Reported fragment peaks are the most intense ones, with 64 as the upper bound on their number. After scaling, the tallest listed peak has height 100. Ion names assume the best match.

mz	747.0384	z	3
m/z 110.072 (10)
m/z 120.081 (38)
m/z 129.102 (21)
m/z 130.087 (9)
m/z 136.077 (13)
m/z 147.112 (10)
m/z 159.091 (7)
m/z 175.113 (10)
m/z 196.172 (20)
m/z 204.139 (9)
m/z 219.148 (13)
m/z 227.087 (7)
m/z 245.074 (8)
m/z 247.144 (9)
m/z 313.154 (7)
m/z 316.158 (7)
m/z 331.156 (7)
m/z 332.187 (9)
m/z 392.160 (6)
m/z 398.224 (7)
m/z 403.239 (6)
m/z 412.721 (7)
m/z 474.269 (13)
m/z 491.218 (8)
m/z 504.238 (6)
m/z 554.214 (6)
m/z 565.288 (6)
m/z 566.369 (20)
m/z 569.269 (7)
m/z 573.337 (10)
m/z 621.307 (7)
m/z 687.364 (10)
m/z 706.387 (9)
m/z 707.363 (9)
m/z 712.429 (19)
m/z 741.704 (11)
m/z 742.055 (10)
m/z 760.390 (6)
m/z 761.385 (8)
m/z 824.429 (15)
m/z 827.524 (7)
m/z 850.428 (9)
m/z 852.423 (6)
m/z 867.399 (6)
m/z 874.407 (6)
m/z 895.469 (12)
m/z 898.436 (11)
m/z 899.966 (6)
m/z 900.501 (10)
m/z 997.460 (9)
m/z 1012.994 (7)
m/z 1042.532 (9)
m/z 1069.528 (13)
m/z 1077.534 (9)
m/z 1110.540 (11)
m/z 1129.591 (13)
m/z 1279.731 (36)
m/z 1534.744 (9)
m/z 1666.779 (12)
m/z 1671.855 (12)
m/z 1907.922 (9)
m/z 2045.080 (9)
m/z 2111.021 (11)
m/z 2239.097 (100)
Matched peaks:
110.07 H immonium
120.08 F immonium
129.10 y1-18
130.09 y1-17
136.08 Y immonium
147.11 y1
313.15 b3-18
331.16 b3
332.19 y3
412.72 y8^2
474.27 y5
554.21 internal YVC[+57.0215]M
565.29 y11^2
573.34 y6
687.36 y13^2
706.39 b6
824.43 y8
874.41 b15-18^2
895.47 y9
898.44 y16^2
997.46 b8
1042.53 y10
1110.54 b9
1129.59 y11
1534.74 b13-18
1666.78 b14
1907.92 b17
2111.02 y19
2239.10 parent
Proposed sequence: KSDIYVC[+57.0215]MISFAHNVAAQGK
ID confidence: secure
Other contenders: n/a
PTMs: carbamidomethylation on C7
Monoisotopic mass: 2238.0925 Da
From protein: Rab GDP dissociation inhibitor beta (GDI2, P50395)
Residues: 329-348
Neutral mass: 2238.093 Da

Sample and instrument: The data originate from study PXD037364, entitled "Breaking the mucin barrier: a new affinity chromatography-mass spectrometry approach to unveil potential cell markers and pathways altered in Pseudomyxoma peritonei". Organisms in this study: Homo sapiens and Trypanosoma cruzi cruzi. The proteins had been digested by trypsin. The mass spectrometer was TripleTOF 6600.